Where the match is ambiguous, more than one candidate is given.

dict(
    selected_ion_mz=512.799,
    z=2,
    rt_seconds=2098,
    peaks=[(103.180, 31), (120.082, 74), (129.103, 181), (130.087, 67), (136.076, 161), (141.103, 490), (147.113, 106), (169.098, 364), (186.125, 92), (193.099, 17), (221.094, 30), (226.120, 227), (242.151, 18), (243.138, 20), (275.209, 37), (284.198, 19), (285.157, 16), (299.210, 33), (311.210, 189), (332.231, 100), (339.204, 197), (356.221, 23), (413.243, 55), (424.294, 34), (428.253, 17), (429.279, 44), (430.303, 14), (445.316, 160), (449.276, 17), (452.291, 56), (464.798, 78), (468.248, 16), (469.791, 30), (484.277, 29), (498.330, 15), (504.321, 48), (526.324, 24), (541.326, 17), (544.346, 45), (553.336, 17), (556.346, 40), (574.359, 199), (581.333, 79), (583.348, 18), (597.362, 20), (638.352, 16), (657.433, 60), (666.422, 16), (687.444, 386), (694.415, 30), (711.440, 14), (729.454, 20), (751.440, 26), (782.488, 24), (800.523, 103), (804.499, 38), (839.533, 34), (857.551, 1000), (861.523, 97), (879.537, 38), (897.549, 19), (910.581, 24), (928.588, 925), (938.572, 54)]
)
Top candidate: YGFINGLLK, strong
Formula: C50H77N11O12; Theoretical neutral mass: 1023.5753 Da; Explained intensity: 14%; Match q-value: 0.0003; Source protein: Ferrous iron transport protein B (feoB, A0A4P6HNW3); Location: 260-268; Residues the ladder does not order: G6-L8
Ions assigned:
Imm-F	120.082
y1-H2O	129.103
y1-NH3	130.087
Imm-Y	136.076
y1	147.113
a2	193.099
b2	221.094
y4	430.303
y5	544.346
y6	657.433
y7	804.499
y8	861.523

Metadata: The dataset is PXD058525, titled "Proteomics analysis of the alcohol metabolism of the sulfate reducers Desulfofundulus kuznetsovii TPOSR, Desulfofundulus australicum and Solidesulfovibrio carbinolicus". Conditions of this sample: material: cells; genotype: wild type; treatment: electron donor: methanol; dose: 20 mM; medium: sulfate basal medium with cobalt and vitamin B12; time: mid-exponential phase. The proteins had been digested by trypsin. Spectra were recorded on Orbitrap Exploris 480 using HCD fragmentation.